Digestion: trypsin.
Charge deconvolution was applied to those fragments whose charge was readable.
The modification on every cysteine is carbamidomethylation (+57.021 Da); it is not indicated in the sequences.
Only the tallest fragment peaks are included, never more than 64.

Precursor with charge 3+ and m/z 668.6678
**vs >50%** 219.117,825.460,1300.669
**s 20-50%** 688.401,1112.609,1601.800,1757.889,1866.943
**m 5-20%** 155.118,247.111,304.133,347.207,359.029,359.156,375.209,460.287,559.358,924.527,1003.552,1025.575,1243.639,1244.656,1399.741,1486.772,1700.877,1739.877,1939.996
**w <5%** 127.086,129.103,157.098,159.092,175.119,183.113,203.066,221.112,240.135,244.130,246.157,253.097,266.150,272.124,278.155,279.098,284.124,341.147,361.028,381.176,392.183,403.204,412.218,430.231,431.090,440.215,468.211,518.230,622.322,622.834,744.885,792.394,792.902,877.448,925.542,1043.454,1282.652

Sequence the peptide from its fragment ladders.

With m/z 668.6678 and charge 3+, the precursor has a neutral mass of 2002.982 Da.

y series | from C-terminus | start H2O + H+ (19.018):
y1 175.119: +156.101 = R
y2 246.157: +71.038 = A
y3 347.207: +101.050 = T
y4 460.287: +113.080 = L/I
y5 559.358: +99.071 = V
y6 688.401: +129.043 = E
y7 825.460: +137.059 = H
y8 924.527: +99.067 = V
y9 1025.575: +101.048 = T
y10 1112.609: +87.034 = S
y11 1243.639: +131.030 = M
y12 1300.669: +57.030 = G
y13 1399.741: +99.072 = V
y14 1486.772: +87.031 = S
y15 1601.800: +115.028 = D
y16 1700.877: +99.077 = V
y17 1757.889: +57.012 = G
Mass difference, last y ion to MH+: 246.10 = possibly M(+15.99) + V

b-ion series, N-terminus onward, starting at 1.007 (a proton):
b2 247.111: +246.104 = possibly M(+15.99) + V
b3 304.133: +57.022 = G
b4 403.204: +99.071 = V
b5 518.230: +115.026 = D

Together the steps give [246.104]GVDSVGMSTVHEVLTAR, with each open stretch written as its mass. Leu and Ile weigh the same, so both are written L.

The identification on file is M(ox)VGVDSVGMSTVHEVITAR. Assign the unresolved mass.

246.104 Da is M(ox)V, whose residues add up to 246.104.
Whole peptide: calculated 2002.982 Da, measured 2002.982.

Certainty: very high, 99%
Annotated peaks: 175.119 = y1+; 246.157 = y2+; 347.207 = y3+; 460.287 = y4+; 559.358 = y5+; 688.401 = y6+; 825.460 = y7+; 924.527 = y8+; 1025.575 = y9+; 1112.609 = y10+; 1243.639 = y11+; 622.322 = y11++; 1300.669 = y12+; 1399.741 = y13+; 1486.772 = y14+; 1601.800 = y15+; 1700.877 = y16+; 1757.889 = y17+; 247.111 = b2+; 304.133 = b3+; 403.204 = b4+; 518.230 = b5+; 1282.652 = y12-H2O+; 792.394 = y15-H2O++; 1739.877 = y17-H2O+; 183.113 = b2-CH4SO+; 240.135 = b3-CH4SO+; 219.117 = a2+; 375.209 = a4+; 129.103 = VG-CO internal; 157.098 = VG internal; 203.066 = DS internal; 244.130 = SVG internal; 272.124 = GVD internal; 359.156 = GVDS internal; 792.902 = y15-H2O++ M+1